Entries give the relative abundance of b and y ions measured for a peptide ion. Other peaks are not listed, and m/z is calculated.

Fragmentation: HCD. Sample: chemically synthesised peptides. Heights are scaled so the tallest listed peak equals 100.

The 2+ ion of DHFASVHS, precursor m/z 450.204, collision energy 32
[243.109, 51] y2
[253.093, 100] b2
[324.161, 4] y6++
[342.177, 4] y3
[392.690, 8] y7++
[397.683, 5] b7++
[400.162, 26] b3
[429.209, 4] y4
[471.199, 17] b4
[500.246, 12] y5
[558.231, 12] b5
[647.315, 20] y6
[657.299, 6] b6

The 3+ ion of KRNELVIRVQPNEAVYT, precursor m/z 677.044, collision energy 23
[120.066, 5] y1
[283.129, 34] y2
[618.880, 4] b10++
[788.950, 7] b13++
[824.468, 29] b14++
[874.002, 100] b15++
[955.534, 10] b16++

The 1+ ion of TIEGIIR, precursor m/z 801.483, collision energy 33
[175.119, 94] y1
[288.203, 12] y2
[401.203, 100] b4
[401.287, 10] y3
[514.287, 56] b5

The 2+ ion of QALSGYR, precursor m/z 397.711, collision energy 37
[175.119, 49] y1
[200.103, 6] b2
[313.187, 1] b3
[338.182, 6] y2
[395.204, 33] y3
[482.236, 100] y4
[595.320, 50] y5
[666.357, 15] y6

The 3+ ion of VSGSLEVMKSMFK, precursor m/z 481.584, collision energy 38
[147.113, 67] y1
[187.108, 35] b2
[294.181, 68] y2
[320.678, 2] y5++
[331.161, 4] b4
[386.198, 4] y6++
[425.222, 28] y3
[435.732, 10] y7++
[466.250, 4] b9++
[500.254, 10] y8++
[512.254, 100] y4
[556.796, 11] y9++
[573.288, 9] b6
[575.286, 14] b11++
[600.312, 10] y10++
[628.823, 6] y11++
[640.349, 63] y5
[672.339, 7] y12++
[771.389, 88] y6
[870.458, 82] y7
[999.500, 62] y8
[1112.584, 11] y9
[1199.616, 3] y10